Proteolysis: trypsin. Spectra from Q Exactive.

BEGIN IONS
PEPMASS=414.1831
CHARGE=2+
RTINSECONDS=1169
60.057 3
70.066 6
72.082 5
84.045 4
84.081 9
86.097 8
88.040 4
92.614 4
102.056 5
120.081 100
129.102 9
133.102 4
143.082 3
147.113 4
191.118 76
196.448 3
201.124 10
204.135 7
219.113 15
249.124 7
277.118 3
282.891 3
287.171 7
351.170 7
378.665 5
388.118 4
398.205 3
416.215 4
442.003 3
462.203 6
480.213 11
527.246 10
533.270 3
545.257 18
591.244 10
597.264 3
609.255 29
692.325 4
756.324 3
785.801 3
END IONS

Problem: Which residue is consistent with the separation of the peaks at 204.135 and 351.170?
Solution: The interval measures 147.035 and matches methionine (M) with oxidation, residue mass 147.035.

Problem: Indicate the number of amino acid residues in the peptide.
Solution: Residues: 7.

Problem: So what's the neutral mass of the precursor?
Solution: 826.352 Da, found by subtracting 1.00728 from the m/z and multiplying the difference by 2.

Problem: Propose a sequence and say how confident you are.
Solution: AFEEM(ox)GK
Estimated confidence: firm, 99%

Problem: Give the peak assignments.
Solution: {"84.05": "E-H2O immonium", "84.08": "K-NH3 immonium", "102.06": "E immonium", "120.08": "F immonium", "129.10": "y1-H2O", "147.11": "y1", "191.12": "a2", "204.14": "y2", "219.11": "b2", "249.12": "FE-CO internal", "277.12": "FE internal", "287.17": "y3-CH4SO", "351.17": "y3", "378.67": "y6²⁺", "416.22": "y4-CH4SO", "462.20": "y4-H2O", "480.21": "y4", "545.26": "y5-CH4SO", "591.24": "y5-H2O", "609.26": "y5", "692.33": "y6-CH4SO", "756.32": "y6"}

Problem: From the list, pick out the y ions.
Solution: y1, y2, y3, y4, y5 and y6.

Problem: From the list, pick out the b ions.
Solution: b2.